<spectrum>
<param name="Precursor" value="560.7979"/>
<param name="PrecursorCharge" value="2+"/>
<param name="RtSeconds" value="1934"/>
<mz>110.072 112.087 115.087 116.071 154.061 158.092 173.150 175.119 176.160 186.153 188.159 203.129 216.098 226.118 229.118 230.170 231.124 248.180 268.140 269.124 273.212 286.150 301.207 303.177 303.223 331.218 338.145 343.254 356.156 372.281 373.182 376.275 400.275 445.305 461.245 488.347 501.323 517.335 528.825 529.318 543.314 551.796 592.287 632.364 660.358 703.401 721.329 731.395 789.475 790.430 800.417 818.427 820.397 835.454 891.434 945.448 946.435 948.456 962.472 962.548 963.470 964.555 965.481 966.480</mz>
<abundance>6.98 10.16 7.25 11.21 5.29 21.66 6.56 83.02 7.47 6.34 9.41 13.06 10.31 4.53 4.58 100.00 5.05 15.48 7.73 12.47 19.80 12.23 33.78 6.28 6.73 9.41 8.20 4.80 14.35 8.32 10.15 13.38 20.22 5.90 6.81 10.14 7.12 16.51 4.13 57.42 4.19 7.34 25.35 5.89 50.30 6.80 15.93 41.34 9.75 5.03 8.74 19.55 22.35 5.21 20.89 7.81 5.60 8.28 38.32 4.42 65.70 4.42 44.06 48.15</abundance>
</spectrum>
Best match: [+229.1629]-AVEMASQR [99%]
Monoisotopic mass: 1119.5909 Da; Explained intensity: 57%; Cleavages seen: 7 of 7; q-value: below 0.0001; Organism: Equus caballus; Precursor neutral mass: 1119.581 Da
What each peak is: y1 = 175.119, y2 = 303.177, y4 = 461.245, y4²⁺ = 231.124, y5 = 592.287, y6 = 721.329, y7 = 820.397, b1 = 301.207, b2 = 400.275, b3 = 529.318, b4 = 660.358, b5 = 731.395, b6 = 818.427, y1-NH3 = 158.092, y2-NH3 = 286.150, y3-NH3 = 373.182, b6-H2O = 800.417, a1 = 273.212, a2 = 372.281, a3 = 501.323, a4 = 632.364, a5 = 703.401, a6 = 790.430, p-H2O²⁺ = 551.796, int. SQ = 216.098, int. VE = 229.118, imm R-NH3 = 112.087, tag ion = 230.170

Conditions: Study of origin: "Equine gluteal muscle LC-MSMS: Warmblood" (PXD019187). Sample source (organism): Equus caballus. Sample details: strain: Warmblood; material: gluteus medius muscle; mixed groups: myofibrillar myopathy and control horses in one TMT10 set; extract: RIPA buffer protein extract, tryptic peptides. Proteolysis: trypsin. Recorded on Q Exactive HF.